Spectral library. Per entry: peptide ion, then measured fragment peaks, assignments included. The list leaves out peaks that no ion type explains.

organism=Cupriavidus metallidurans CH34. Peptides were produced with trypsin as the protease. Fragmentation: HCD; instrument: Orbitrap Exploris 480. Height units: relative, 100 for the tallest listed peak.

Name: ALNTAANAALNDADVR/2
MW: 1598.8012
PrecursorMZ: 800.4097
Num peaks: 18
157.134 29 a2
175.118 34 y1
185.129 27 b2
274.187 100 y2
299.172 18 b3
358.171 15 int. NTAA
382.209 14 b4-18
453.245 19 b5-18
460.251 25 y4
689.321 28 y6
802.402 30 y7
873.439 59 y8
944.476 42 y9
1058.517 55 y10
1112.535 13 y11-17
1129.554 80 y11
1200.593 49 y12
1301.643 19 y13
Probability correct: 0.99

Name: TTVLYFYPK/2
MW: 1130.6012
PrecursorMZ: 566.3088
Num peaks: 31
120.080 11 immonium F
129.102 15 y1-18
130.086 54 y1-17
136.075 21 immonium Y
147.113 19 y1
173.128 19 int. TV-28
175.107 43 a2
183.113 3 int. TV-18
185.092 44 b2-18
185.164 12 int. VL-28
201.123 14 int. TV
203.102 29 b2
213.160 11 int. VL
226.154 15 y2-18
244.165 100 y2
249.160 6 int. LY-28
277.154 19 int. LY
283.145 10 int. YF-28
284.160 24 b3-18
302.170 3 b3
311.138 14 int. YF
314.208 3 int. TVL
376.224 13 int. VLY
407.229 25 y3
424.223 15 int. LYF
474.203 4 int. YFY
523.290 4 int. VLYF
554.296 11 y4
587.289 3 int. LYFY
717.360 23 y5
830.445 25 y6
Probability correct: 0.99